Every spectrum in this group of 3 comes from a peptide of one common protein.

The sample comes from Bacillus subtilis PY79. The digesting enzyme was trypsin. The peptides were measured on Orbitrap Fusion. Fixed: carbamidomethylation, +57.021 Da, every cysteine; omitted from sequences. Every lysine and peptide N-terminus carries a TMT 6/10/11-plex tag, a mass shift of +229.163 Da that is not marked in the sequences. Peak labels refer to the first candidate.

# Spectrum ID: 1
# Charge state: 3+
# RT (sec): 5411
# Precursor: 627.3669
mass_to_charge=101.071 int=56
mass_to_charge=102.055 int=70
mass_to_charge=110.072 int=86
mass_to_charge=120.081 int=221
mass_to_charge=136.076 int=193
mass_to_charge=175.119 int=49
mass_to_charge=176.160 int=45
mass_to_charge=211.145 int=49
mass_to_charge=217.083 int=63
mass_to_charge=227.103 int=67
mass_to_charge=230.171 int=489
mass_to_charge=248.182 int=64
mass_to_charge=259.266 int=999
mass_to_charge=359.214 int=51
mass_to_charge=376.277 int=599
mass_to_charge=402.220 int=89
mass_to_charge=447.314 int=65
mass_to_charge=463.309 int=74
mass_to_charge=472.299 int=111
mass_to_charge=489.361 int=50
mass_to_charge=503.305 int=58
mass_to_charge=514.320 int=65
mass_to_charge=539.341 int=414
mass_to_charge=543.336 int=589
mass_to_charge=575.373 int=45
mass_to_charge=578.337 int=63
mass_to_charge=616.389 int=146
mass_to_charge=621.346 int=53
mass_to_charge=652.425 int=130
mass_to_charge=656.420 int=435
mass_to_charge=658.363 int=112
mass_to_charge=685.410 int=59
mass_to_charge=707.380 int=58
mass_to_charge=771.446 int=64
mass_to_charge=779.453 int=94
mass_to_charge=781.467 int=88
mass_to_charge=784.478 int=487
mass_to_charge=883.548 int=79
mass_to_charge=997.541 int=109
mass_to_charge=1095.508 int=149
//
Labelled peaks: 101.071 is Q immonium | 102.055 is E immonium | 136.076 is Y immonium | 217.083 is int SE | 230.171 is intact tag | 359.214 is b1 | 376.277 is y1 | 472.299 is b2 | 539.341 is y2 | 543.336 is b3 | 652.425 is y3 | 656.420 is b4 | 781.467 is y4 | 784.478 is b5 | 883.548 is b6 | 997.541 is y6
ID: ELAIQVSEELYK, 99%

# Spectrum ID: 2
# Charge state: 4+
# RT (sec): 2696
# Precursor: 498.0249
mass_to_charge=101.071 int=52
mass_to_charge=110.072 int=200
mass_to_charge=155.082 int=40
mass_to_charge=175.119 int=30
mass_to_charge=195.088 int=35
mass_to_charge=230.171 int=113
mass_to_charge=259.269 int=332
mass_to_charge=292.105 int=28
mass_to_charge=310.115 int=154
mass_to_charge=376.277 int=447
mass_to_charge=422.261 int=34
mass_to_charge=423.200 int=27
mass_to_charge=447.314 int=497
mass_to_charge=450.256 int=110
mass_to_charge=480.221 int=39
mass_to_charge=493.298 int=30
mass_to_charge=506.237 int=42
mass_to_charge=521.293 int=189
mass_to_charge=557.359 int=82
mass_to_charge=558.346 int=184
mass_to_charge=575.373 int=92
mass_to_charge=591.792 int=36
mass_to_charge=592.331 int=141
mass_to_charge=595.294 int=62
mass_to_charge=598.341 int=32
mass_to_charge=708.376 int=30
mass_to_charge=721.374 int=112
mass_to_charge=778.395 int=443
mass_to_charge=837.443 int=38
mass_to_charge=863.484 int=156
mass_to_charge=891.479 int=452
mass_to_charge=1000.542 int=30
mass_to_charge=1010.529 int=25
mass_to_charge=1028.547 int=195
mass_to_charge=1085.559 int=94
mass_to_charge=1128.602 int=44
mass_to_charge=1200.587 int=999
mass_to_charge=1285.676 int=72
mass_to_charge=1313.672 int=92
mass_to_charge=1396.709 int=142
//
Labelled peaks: 101.071 is Q immonium | 110.072 is H immonium | 195.088 is int HG | 230.171 is intact tag | 310.115 is int HGD | 376.277 is y1 | 422.261 is a2 | 423.200 is int IHGD | 447.314 is y2 | 450.256 is b2 | 493.298 is a3 | 521.293 is b3 | 557.359 is y3-18 | 558.346 is y3-17 | 575.373 is y3 | 591.792 is b10-18(2+) | 592.331 is b4 | 721.374 is b5 | 778.395 is b6 | 863.484 is a7 | 891.479 is b7 | 1000.542 is a8 | 1010.529 is b8-18 | 1028.547 is b8 | 1085.559 is b9 | 1200.587 is b10 | 1285.676 is a11 | 1313.672 is b11 | 1396.709 is b12-18
ID: GYAAEGIHGDLTQAK, 99%

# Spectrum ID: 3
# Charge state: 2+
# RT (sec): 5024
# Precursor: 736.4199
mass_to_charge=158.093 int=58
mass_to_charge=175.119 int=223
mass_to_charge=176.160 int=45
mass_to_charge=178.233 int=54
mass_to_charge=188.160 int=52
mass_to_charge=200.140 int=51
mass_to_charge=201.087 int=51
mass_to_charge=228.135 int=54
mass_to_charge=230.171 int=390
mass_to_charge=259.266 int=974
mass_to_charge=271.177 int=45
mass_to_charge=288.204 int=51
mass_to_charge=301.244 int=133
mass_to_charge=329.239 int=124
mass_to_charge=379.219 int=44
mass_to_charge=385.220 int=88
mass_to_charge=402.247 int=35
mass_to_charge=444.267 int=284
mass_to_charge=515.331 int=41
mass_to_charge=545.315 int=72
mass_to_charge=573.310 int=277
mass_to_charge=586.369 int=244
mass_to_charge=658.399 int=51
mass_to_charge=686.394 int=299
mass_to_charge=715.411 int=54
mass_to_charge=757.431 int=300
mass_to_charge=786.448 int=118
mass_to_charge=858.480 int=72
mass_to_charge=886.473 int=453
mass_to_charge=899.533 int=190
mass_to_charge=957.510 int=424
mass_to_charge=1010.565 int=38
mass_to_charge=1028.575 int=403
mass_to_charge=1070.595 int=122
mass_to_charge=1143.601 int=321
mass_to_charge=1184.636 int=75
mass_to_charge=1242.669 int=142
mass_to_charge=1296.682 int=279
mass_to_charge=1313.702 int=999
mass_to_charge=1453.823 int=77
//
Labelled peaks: 158.093 is y1-17 | 175.119 is y1 | 200.140 is int LN-28 | 201.087 is int AE | 228.135 is int LN | 230.171 is intact tag | 271.177 is y2-17 | 288.204 is y2 | 301.244 is a1 | 329.239 is b1 | 385.220 is y3-17 | 402.247 is y3 | 444.267 is b2 | 515.331 is y4 | 545.315 is a3 | 573.310 is b3 | 586.369 is y5 | 658.399 is a4 | 686.394 is b4 | 715.411 is y6 | 757.431 is b5 | 786.448 is y7 | 858.480 is a6 | 886.473 is b6 | 899.533 is y8 | 957.510 is b7 | 1010.565 is y9-18 | 1028.575 is y9 | 1070.595 is b8 | 1143.601 is y10 | 1184.636 is b9
ID: VDELAEALNLR, 99%

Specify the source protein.
DEAD-box ATP-dependent RNA helicase CshA (cshA, P96614).

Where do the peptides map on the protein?
ELAIQVSEELYK (82-93), VDELAEALNLR (254-264), GYAAEGIHGDLTQAK (265-279).

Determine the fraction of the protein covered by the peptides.
Residues covered: 38; residues in the protein: 494; coverage: 8%.